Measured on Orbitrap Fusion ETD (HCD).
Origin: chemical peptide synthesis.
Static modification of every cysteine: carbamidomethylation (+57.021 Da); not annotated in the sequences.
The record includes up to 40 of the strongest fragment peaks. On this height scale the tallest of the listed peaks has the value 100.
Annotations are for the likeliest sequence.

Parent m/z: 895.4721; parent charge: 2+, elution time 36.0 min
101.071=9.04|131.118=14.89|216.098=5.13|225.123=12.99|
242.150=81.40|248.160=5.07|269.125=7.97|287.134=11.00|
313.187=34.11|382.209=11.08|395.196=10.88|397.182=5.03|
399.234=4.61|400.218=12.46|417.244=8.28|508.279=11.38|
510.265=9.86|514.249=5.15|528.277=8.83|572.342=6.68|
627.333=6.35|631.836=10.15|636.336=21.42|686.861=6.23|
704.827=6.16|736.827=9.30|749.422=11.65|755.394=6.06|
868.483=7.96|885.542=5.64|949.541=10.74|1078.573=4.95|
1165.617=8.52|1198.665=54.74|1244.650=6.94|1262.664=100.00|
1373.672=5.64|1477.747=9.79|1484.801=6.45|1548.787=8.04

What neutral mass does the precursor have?
M = (m/z − 1.00728) × 2 = 1788.930 Da.

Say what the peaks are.
  248.160 y2 +TK
  395.196 y3 +M(+15.99)
  508.279 y4 +L
  636.336 y5 +Q
  749.422 y6 +I
  949.541 y8 +SL
  1078.573 y9 +E
  1165.617 y10 +S
  1262.664 y11 +P
  631.836 y11++
  1477.747 y13 +SQ
  1548.787 y14 +A
  242.150 b2 +LQ
  313.187 b3 +A
  400.218 b4 +S
  528.277 b5 +Q
  572.342 y5-CH4SO
  885.542 y8-CH4SO
  1198.665 y11-CH4SO
  1244.650 y11-H2O
  686.861 y12-H2O++
  1484.801 y14-CH4SO
  225.123 b2-NH3
  382.209 b4-H2O
  510.265 b5-H2O
  216.098 SQ internal
  269.125 QAS-H2O internal
  287.134 QAS internal
  514.249 PSESL internal
  627.333 PSESLI internal
  101.071 imm. Q

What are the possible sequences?
LQASQPSESLIQLM(+15.99)TK 99%

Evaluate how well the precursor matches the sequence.
theoretical_mz=895.4719; error=+0.3 ppm.

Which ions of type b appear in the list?
b2, b3, b4 and b5.